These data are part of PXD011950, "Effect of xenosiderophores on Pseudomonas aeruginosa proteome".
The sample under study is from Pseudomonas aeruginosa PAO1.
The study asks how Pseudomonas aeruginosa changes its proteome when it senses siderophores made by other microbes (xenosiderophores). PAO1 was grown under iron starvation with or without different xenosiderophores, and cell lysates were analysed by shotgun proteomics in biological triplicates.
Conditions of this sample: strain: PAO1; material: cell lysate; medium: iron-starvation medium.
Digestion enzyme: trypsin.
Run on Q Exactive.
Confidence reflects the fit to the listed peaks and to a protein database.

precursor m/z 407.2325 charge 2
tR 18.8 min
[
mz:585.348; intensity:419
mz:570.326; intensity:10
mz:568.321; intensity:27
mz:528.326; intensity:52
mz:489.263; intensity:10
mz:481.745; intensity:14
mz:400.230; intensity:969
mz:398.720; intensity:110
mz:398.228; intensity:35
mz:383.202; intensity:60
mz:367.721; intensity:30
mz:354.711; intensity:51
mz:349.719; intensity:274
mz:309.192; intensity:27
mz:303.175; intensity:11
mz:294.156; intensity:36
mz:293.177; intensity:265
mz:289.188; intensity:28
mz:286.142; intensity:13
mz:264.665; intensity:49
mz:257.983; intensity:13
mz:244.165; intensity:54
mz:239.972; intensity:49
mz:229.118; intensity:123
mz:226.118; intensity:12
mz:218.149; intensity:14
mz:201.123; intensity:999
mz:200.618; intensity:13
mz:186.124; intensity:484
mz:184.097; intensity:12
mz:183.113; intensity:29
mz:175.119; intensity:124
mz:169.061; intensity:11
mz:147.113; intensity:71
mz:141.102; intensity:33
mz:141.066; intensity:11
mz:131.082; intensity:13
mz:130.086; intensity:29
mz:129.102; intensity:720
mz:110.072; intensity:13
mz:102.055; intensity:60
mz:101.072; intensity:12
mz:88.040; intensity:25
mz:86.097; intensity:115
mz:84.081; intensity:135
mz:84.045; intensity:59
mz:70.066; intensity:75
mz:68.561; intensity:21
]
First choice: DLGKPQR (0.99)
Elemental formula: C34H60N12O11 | Monoisotopic mass: 812.4505 Da | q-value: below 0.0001 | Protein match: DNA-directed RNA polymerase subunit beta' (rpoC, Q9HWC9) | Protein positions: 1374-1380 | Stretches of unproven order: none
Ion assignments:
70.066: P immonium
84.045: Q-NH3 immonium
84.081: K-NH3 immonium
86.097: L/I immonium
88.040: a1
101.072: Q immonium
175.119: y1
186.124: int. GK
201.123: a2
226.118: int. PQ
229.118: b2
264.665: y4^2
286.142: b3
293.177: y5^2
303.175: y2
349.719: y6^2
383.202: y3-NH3
398.228: parent-H2O^2
398.720: parent-NH3^2
400.230: y3
528.326: y4
568.321: y5-NH3
585.348: y5